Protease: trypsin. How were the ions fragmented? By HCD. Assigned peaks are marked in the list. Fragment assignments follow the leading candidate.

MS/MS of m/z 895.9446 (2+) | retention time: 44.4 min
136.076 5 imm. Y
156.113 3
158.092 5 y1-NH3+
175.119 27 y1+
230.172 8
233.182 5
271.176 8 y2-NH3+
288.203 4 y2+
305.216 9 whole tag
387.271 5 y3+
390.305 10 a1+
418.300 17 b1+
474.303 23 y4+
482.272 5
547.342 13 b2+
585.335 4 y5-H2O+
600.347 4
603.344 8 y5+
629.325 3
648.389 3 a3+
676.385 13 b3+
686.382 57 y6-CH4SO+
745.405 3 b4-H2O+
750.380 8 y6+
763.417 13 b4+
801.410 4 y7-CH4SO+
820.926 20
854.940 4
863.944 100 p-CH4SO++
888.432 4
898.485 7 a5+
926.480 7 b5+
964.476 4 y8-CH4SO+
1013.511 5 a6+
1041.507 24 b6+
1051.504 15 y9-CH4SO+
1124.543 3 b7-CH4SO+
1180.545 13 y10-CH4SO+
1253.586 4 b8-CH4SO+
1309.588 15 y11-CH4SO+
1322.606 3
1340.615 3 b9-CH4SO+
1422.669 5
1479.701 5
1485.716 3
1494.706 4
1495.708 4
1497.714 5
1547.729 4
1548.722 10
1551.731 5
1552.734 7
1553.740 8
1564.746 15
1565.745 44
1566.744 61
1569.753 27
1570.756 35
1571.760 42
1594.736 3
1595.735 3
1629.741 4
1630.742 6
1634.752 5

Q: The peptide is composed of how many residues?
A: 12 residues.

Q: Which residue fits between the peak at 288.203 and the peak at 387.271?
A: Observed difference: 99.068. Matching residue: valine (V). Residue mass: 99.068.

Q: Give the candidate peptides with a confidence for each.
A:
1. [+304.2071]-LEESYDM[+15.9949]ESVLR, 0.99

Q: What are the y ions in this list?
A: y1, y2, y3, y4, y5 and y6.

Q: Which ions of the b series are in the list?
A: b1, b2, b3, b4, b5 and b6.

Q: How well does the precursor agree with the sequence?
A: Theoretical m/z = 895.9437, thus error = +1.0 ppm.

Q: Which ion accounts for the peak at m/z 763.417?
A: That peak, m/z 763.417, is b4+: the first 4 residues (LEES), charge 1+.